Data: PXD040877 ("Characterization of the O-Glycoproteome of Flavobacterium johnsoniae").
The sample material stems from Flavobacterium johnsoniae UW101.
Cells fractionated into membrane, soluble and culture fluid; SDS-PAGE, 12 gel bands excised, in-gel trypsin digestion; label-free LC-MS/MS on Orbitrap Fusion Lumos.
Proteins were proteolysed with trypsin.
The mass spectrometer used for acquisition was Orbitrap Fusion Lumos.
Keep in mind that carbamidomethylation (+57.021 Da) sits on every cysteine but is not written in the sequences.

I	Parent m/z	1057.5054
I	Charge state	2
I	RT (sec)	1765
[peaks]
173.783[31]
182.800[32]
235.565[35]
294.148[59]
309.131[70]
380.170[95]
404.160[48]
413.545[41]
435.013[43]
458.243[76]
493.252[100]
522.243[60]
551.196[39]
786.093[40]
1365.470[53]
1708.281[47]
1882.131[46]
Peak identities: b5 = 493.252, b4 = 380.170, y4-CH4SO = 458.243, b3 = 309.131, y4 = 522.243, y2 = 294.148
Shortlist:
1. NGHALKPTDPDFDIAPMM(ox)K [leaning]
2. NGHALKPTDPDFDIAPM(ox)MK [doubtful]
Species: Flavobacterium johnsoniae; Observed mass: 2112.996 Da